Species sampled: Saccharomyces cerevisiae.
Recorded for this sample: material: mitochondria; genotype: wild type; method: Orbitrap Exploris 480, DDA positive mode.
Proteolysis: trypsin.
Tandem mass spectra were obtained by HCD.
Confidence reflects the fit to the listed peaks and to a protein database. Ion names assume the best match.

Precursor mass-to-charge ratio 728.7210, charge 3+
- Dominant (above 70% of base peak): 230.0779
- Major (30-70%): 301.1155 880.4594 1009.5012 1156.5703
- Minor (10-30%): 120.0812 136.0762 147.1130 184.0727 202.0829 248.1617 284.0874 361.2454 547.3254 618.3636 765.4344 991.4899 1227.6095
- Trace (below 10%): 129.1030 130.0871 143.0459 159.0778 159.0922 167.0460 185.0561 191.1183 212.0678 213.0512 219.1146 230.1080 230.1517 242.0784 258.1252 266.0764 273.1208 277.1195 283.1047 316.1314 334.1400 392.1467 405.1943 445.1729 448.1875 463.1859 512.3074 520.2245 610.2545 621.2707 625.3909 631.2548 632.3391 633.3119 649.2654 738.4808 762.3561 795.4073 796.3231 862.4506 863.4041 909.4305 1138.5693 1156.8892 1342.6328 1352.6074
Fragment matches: 147.11: y1 +K | 632.34: y6 | 795.41: y7 +Y | 909.43: y8 +N | 512.31: b5 | 625.39: b6 +L | 738.48: b7 +I | 129.10: y1-H2O | 130.09: y1-NH3 | 136.08: immonium Y
Likeliest peptide: IPSTLLIMATAYNYGNVQSK [0.90]
Modified residues: none
Calculated mass: 2183.1296 Da
Explained intensity: 8%
Bonds covered: 7 of 19
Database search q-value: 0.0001
Protein's organism: Saccharomyces cerevisiae
Precursor neutral mass: 2183.141 Da
Another precursor seems to contribute: NDAFEDFAWLTK (2+), giving 230.08: b2 | 248.16: y2 | 301.12: b3 | 361.25: y3 | 547.33: y4 | 618.36: y5 | 765.43: y6 | 880.46: y7 | 1009.50: y8 | 1156.57: y9 | 1227.61: y10 | 1342.63: y11